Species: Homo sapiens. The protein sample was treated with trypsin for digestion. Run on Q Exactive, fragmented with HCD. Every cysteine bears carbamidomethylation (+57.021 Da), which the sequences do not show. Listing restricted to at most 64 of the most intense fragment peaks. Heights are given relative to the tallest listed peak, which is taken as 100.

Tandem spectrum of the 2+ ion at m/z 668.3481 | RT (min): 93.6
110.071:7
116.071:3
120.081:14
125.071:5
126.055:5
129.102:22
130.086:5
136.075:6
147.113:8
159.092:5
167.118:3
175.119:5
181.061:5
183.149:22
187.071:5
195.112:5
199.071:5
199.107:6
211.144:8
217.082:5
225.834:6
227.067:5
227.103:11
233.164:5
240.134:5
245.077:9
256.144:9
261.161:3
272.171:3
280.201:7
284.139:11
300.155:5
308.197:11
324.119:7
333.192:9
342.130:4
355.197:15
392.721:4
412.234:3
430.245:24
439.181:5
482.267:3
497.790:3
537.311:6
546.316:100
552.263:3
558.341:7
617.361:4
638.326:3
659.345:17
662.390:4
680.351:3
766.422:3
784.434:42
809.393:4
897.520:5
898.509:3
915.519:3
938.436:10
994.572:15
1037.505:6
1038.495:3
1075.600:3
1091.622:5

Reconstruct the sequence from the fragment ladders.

At charge 2+, a precursor m/z of 668.3481 gives a neutral mass of 1334.682 Da.

y-ion series, C-terminus onward, starting at 19.018 (water plus a proton):
y1 147.113: +128.095 = K
y2 333.192: +186.079 = W
y3 430.245: +97.053 = P
y4 558.341: +128.096 = K
y6 784.434: +226.093 = maybe E + P; order not shown
y7 897.520: +113.086 = L/I
y8 994.572: +97.052 = P
y9 1091.622: +97.050 = P
MH+ exceeds the last y ion by 244.07, corresponding to maybe D + E; order not shown

b ladder, read from the N-terminal end, beginning with a proton (1.007):
b2 245.077: +244.070 = maybe D + E, or M(+15.99) + P; order not shown
b3 342.130: +97.053 = P
b4 439.181: +97.051 = P
b5 552.263: +113.082 = L/I

The steps fix <gap 244.070>PPL<gap 226.093>KPWK, where a mass stands for residues that they leave open. L is written for L/I.

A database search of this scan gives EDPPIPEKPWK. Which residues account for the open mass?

244.070: ED, 244.070 by calculation
226.093: PE, 226.095 by calculation
Whole peptide: calculated 1334.687 Da, measured 1334.682.

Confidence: almost certain, 99%
Ion assignments:
- y1-18, 129.10
- y1-17, 130.09
- y1, 147.11
- W immonium, 159.09
- internal PP-28, 167.12
- internal PI-28, 183.15
- internal PP, 195.11
- internal PE-28, 199.11
- internal PI, 211.14
- a2, 217.08
- b2-18, 227.07
- internal PE, 227.10
- b2, 245.08
- internal PW-28, 256.14
- internal PW, 284.14
- internal PPI, 308.20
- b3-18, 324.12
- y2, 333.19
- b3, 342.13
- internal PEK, 355.20
- y6^2, 392.72
- y3-18, 412.23
- y3, 430.25
- b4, 439.18
- y8^2, 497.79
- y9-18^2, 537.31
- y9^2, 546.32
- b5, 552.26
- y4, 558.34
- internal PEKPW, 638.33
- parent-18^2, 659.35
- internal PPIPEK, 662.39
- y6-18, 766.42
- y6, 784.43
- y7, 897.52
- y8, 994.57
- y9, 1091.62